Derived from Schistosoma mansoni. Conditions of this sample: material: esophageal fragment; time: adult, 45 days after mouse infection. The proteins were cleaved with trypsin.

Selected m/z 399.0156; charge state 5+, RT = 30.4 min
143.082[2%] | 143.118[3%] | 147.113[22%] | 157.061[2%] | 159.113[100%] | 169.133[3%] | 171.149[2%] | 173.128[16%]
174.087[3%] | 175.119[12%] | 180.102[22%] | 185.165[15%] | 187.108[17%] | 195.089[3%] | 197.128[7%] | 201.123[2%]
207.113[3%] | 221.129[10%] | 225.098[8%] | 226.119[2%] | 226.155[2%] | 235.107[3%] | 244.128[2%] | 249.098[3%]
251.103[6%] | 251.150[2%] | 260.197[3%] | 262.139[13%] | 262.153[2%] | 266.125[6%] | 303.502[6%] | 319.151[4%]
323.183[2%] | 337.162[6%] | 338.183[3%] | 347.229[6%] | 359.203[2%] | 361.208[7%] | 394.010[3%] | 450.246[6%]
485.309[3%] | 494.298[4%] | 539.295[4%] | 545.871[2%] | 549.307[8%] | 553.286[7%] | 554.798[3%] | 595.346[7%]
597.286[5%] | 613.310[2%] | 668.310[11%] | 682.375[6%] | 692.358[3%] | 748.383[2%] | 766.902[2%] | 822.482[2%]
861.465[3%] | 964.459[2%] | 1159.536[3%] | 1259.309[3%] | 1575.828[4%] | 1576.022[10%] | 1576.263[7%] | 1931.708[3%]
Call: SVVLM[+15.9949]SHLGRPDGHKVDK 90%
Modified residues: oxidation on M5 | Elemental formula: C85H143N27O26S | Monoisotopic mass: 1990.0418 Da | Explained intensity: 38% | Stretches of unproven order: S1-V2, V3-L8, G9-K15
Fragment matches:
| m/z | ion |
|---|---|
| 147.11 | y1 +K |
| 262.14 | y2 +D |
| 361.21 | y3 +V |
| 554.80 | y10²⁺ |
| 187.11 | b2 +SV |
| 244.13 | y2-H2O |
| 159.11 | a2 |
| 323.18 | int. GHK |
| 338.18 | int. SHL |
Apparently also in the isolation window: NSTFSIK, 2+, precursor 398.71. Ions: y2 260.20, y3 347.23, y4 494.30, y5 595.35, y6 682.38